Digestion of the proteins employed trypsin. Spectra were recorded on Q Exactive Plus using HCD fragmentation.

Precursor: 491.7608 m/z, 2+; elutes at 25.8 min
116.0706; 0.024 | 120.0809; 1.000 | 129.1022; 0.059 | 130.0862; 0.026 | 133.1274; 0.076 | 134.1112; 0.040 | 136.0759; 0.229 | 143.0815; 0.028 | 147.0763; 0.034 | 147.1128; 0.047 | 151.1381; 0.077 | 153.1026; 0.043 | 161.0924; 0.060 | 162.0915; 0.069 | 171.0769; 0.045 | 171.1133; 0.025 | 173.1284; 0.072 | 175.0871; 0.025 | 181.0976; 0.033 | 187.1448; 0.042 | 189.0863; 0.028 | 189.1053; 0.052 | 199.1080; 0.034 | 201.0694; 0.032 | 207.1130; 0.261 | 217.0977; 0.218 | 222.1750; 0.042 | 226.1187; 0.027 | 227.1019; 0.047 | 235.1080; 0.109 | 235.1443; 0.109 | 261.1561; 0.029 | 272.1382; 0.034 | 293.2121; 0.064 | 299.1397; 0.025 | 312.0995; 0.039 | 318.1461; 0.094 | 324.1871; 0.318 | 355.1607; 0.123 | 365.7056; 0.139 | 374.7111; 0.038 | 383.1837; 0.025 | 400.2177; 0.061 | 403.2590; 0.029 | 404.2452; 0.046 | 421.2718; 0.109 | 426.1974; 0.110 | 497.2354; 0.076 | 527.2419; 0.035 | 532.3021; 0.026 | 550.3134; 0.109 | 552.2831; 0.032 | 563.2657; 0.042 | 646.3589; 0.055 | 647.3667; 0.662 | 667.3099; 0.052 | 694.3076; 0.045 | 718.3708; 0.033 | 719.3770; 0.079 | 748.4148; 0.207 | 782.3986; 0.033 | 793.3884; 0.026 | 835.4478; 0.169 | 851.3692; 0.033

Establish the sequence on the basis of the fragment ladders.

The precursor sits at m/z 491.7608 with charge 2+, so the neutral mass is 981.507 Da.

The y-ion series, read from the C-terminus, with a start of 19.018 (water plus a proton):
y1 151.1381: +132.1203 = K(+4.03)
y2 222.1750: +71.0369 = A
y3 293.2121: +71.0371 = A
y4 421.2718: +128.0597 = Q
y5 550.3134: +129.0416 = E
y6 647.3667: +97.0533 = P
y7 748.4148: +101.0481 = T
y8 835.4478: +87.0330 = S
Spacing between the final y ion and MH+: 147.07 = F

Peptide: FSTPEQAAK(+4.03) | calculated mass: 981.507 Da.

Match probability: 99%
Peak labels: {"151.1381": "y1", "222.1750": "y2", "293.2121": "y3", "421.2718": "y4", "550.3134": "y5", "647.3667": "y6", "324.1871": "y6^2", "748.4148": "y7", "374.7111": "y7^2", "835.4478": "y8", "235.1080": "b2", "133.1274": "y1-H2O", "134.1112": "y1-NH3", "403.2590": "y4-H2O", "404.2452": "y4-NH3", "532.3021": "y5-H2O", "365.7056": "y7-H2O^2", "217.0977": "b2-H2O", "318.1461": "b3-H2O", "207.1130": "a2", "143.0815": "internal AA", "161.0924": "internal ST-CO", "171.0769": "internal ST-H2O", "171.1133": "internal TP-CO", "181.0976": "internal TP-H2O", "189.0863": "internal ST", "199.1080": "internal TP", "227.1019": "internal PE", "355.1607": "internal PEQ", "426.1974": "internal PEQA", "497.2354": "internal PEQAA", "120.0809": "imm F"}